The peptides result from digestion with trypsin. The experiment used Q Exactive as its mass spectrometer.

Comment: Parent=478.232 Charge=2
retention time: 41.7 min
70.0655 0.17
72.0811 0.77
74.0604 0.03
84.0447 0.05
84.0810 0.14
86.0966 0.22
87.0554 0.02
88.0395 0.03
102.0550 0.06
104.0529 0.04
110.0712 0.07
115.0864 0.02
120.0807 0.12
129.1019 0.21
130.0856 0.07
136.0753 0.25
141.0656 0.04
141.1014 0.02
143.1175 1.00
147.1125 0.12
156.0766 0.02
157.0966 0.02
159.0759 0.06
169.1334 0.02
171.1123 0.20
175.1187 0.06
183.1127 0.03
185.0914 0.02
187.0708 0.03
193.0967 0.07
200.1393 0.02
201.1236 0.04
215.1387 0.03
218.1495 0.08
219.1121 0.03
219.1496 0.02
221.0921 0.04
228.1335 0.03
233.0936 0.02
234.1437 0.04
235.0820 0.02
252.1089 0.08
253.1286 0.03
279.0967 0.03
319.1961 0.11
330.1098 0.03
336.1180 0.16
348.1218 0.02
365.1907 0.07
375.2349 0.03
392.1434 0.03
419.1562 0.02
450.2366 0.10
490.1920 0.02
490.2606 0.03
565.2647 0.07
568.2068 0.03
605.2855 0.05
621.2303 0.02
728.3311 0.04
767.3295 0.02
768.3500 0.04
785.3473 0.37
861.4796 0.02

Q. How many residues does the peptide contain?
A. 9 residues long.

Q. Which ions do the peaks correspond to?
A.
147.1125 y1
218.1495 y2
319.1961 y3
450.2366 y4
565.2647 y5
728.3311 y6
785.3473 y7
171.1123 b2
228.1335 b3
129.1019 y1-H2O
130.0856 y1-NH3
201.1236 y2-NH3
767.3295 y7-H2O
143.1175 a2
200.1393 a3
157.0966 int(VG)
193.0967 int(GY-CO)
221.0921 int(GY)
233.0936 int(MT)
279.0967 int(YD)
330.1098 int(DMT-H2O)
336.1180 int(GYD)
348.1218 int(DMT)
419.1562 int(DMTA)
72.0811 Imm-V
74.0604 Imm-T
84.0810 Imm-K-NH3
88.0395 Imm-D
104.0529 Imm-M
136.0753 Imm-Y

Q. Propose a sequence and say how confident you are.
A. AVGYDMTAK
Match confidence: 0.99